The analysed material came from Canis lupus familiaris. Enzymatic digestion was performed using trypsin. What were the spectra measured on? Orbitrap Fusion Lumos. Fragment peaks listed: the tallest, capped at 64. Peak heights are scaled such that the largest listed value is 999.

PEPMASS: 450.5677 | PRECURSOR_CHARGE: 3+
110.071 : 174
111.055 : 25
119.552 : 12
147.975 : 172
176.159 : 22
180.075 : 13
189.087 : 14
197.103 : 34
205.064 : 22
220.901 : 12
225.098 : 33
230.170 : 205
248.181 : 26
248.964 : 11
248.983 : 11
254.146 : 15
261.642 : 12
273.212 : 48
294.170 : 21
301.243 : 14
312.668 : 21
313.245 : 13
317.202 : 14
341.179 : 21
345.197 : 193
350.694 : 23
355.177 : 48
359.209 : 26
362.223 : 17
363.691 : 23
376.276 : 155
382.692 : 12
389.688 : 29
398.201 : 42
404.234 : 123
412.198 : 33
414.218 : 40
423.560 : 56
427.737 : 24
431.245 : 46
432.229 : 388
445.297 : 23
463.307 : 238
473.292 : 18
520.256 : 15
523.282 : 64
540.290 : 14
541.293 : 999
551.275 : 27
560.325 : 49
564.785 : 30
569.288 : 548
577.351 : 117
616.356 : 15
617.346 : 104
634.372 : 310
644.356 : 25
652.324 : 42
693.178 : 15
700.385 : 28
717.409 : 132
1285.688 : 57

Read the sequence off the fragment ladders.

The precursor appears at m/z 450.5677 with charge 3+; its neutral mass is 1348.681 Da.

The y ions, taken from the C-terminus, build up from water plus a proton (19.018):
y1 376.276: +357.258 = K(+229.16)
y2 463.307: +87.031 = S
y3 577.351: +114.044 = N
y4 634.372: +57.021 = G
Subtract the last y ion from the whole peptide (MH+): 715.32 = a gap, left open

b ladder from the N-terminus, baseline proton = 1.007:
b1 345.197: +344.190 = D with the terminal +229.16
b2 432.229: +87.032 = S
b3 569.288: +137.059 = H

Across the two ladders, b 569.288 to the complement of y 634.372: 147.04 = M(+15.99)

For the matched peptide, (tmt)-DSHM(ox)GNSK(tmt), the calculated mass is 1348.681 Da.

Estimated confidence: 0.99
Marked peaks:
imm. H 110.07
int(SH-CO) 197.10
int(M(ox)G) 205.06
int(SH) 225.10
whole tag 230.17
a1 317.20
b1 345.20
y1 376.28
y5-NH3 2+ 382.69
a2 404.23
b2-H2O 414.22
b2 432.23
y2-H2O 445.30
y2 463.31
a3 541.29
b3-H2O 551.28
y3-NH3 560.33
b3 569.29
y3 577.35
y4-H2O 616.36
y4-NH3 617.35
y4 634.37
b4-CH4SO 652.32
y5-CH4SO 717.41